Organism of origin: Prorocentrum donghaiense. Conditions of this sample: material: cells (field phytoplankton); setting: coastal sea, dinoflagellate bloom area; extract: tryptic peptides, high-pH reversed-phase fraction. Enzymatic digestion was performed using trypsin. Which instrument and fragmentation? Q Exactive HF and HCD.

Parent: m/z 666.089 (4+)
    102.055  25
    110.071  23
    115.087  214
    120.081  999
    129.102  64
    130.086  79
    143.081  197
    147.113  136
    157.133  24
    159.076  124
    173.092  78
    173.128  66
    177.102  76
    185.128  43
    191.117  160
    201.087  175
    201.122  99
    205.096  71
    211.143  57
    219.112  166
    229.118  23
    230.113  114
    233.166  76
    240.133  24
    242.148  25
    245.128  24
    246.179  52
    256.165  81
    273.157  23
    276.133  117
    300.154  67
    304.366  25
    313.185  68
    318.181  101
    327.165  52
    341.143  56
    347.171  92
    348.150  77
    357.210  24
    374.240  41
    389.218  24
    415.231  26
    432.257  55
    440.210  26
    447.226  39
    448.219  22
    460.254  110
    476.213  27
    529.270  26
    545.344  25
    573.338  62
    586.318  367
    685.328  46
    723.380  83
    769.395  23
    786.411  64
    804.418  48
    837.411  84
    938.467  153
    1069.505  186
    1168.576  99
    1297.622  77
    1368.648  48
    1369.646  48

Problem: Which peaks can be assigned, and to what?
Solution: 147.113: y1 +K | 246.179: y2 +V | 374.240: y3 +Q | 586.318: y5 +PD | 723.380: y6 +H | 837.411: y7 +N | 938.467: y8 +T | 1069.505: y9 +M | 1168.576: y10 +V | 1297.622: y11 +E | 1368.648: y12 +A | 143.081: b2 +AA | 256.165: b3 +L | 313.185: b4 +G | 460.254: b5 +F | 573.338: b6 +I | 804.418: b9 +SGS | 129.102: y1-H2O | 130.086: y1-NH3 | 357.210: y3-NH3 | 786.411: b9-H2O | 115.087: a2 | 432.257: a5 | 545.344: a6 | 157.133: internal-AL-CO | 159.076: internal-TG | 173.092: internal-AE-CO | 173.128: internal-IS-CO | 177.102: internal-GF-CO | 185.128: internal-AL | 191.117: internal-AF-CO | 201.087: internal-AE | 201.122: internal-IS | 205.096: internal-GF | 219.112: internal-AF | 229.118: internal-EV | 230.113: internal-TGA | 242.148: internal-ALG | 276.133: internal-GAF | 300.154: internal-AEV | 318.181: internal-LGF | 341.143: internal-PDQ | 347.171: internal-GAFA | 389.218: internal-ALGF | 440.210: internal-PDQV | 102.055: E immonium | 110.071: H immonium | 120.081: F immonium | 1369.646: y12 13C

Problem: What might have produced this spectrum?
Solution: AALGFISGSLTGAFAEVMTNHPDQVK (secure)

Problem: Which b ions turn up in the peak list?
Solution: b2, b3, b4, b5, b6 and b9.